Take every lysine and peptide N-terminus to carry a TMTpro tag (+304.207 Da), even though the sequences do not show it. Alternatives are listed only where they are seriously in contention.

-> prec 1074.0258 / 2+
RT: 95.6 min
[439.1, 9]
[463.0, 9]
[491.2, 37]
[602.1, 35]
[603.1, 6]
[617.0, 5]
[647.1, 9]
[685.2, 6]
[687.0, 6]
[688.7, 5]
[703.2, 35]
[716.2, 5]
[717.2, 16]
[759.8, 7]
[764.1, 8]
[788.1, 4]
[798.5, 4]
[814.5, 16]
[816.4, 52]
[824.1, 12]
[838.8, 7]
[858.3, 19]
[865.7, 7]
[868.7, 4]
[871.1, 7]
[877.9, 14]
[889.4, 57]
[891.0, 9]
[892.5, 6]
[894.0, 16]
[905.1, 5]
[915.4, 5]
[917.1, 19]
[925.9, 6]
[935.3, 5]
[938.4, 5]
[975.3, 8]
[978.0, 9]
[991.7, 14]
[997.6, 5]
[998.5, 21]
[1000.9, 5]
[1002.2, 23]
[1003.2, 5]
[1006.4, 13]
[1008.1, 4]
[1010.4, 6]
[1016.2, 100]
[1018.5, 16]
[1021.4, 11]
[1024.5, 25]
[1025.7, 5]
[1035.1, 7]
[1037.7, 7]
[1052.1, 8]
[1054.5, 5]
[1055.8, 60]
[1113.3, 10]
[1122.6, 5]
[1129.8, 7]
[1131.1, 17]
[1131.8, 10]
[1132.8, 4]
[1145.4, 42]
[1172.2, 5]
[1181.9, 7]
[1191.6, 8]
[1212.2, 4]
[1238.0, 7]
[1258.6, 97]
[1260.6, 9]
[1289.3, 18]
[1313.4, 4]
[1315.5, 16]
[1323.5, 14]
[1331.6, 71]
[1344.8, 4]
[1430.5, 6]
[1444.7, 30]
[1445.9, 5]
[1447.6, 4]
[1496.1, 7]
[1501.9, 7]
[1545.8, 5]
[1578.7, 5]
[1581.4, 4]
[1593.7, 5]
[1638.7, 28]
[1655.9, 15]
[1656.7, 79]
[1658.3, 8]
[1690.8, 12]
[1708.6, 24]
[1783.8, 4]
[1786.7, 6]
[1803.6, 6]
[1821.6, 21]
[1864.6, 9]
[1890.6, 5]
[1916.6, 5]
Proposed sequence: GEPEVTVEIGETYLC(+47.98)R
Match probability: 0.90
Mods: trioxidation on C15
Chemical formula: C85[13C]7H148N20[15N]2O34S
Source protein: Histone acetyltransferase KAT8 (KAT8, Q9H7Z6)
Position in protein: 49-64
Species: Homo sapiens
Observed mass: 2146.037 Da
What each peak is: y3 (439.1), y4 (602.1), y5 (703.2), y7 (889.4), y8 (1002.2), y11 (1331.6), y12 (1430.5), y14 (1656.7), b2 (491.2), b4 (717.2), b5 (816.4), b6 (917.1), b7 (1016.2), b8 (1145.4), b9 (1258.6), b10 (1315.5), b11 (1444.7), b12 (1545.8), b13 (1708.6), b14 (1821.6), y5-H2O (685.2), y7-H2O (871.1), y9-H2O (1113.3), y11-H2O (1313.4), y14-H2O (1638.7), b5-H2O (798.5), b7-H2O (998.5), b13-H2O (1690.8), a2 (463.0), y4 13C (603.1), y8 13C (1003.2), b11 13C (1445.9)

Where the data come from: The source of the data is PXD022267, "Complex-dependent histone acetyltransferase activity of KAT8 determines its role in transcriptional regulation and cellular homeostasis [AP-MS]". The origin of the sample is Homo sapiens. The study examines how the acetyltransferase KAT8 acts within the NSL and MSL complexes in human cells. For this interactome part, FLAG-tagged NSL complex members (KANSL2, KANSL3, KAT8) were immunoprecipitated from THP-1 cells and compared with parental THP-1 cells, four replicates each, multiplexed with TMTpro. Conditions of this sample: strain: THP-1; material: cells, anti-FLAG immunoprecipitate; treatment: anti-FLAG pull-down; mixed bait: parental, FLAG-KANSL2, FLAG-KANSL3, FLAG-KAT8. The proteins were cleaved with trypsin. MS instrument: Orbitrap Fusion Lumos | fragmentation: CID. Fragment masses are of low resolution, good to about 0.5 m/z.